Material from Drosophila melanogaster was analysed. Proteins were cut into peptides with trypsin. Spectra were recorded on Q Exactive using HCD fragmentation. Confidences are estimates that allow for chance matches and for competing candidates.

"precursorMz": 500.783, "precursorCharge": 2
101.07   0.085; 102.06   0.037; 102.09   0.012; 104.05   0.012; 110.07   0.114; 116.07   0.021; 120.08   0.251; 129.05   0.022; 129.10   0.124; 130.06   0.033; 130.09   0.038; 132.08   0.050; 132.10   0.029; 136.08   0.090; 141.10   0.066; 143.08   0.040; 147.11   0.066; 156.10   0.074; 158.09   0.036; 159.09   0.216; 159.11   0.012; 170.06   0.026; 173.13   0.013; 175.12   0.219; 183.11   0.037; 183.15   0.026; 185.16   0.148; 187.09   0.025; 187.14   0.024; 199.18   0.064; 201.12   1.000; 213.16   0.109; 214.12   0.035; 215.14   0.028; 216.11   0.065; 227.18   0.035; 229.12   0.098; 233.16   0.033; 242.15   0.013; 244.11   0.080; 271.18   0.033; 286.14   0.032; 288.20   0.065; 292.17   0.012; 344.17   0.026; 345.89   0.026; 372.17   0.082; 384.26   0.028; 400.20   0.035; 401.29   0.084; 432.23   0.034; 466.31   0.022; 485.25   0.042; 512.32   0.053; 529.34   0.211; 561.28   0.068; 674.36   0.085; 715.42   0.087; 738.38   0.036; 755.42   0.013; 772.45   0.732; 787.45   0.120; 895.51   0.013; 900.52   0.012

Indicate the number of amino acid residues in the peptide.
It contains 8 residues.

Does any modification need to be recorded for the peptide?
No reportable modification.

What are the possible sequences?
#1 DIGWQLLR (99%)

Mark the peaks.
{"201.12": "a2", "772.45": "y6", "175.12": "y1", "159.09": "imm W", "529.34": "y4", "229.12": "b2", "715.42": "y5", "101.07": "imm Q", "401.29": "y3", "372.17": "internal-GWQ", "244.11": "internal-GW", "216.11": "internal-GW-CO", "288.20": "y2", "199.18": "internal-LL-CO", "512.32": "y4-NH3", "158.09": "y1-NH3", "227.18": "internal-LL", "271.18": "y2-NH3", "286.14": "b3", "384.26": "y3-NH3", "242.15": "internal-QL", "755.42": "y6-NH3"}

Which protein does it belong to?
V-type proton ATPase subunit B (Vha55, P31409), residues 458 to 465.

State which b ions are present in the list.
b2 and b3.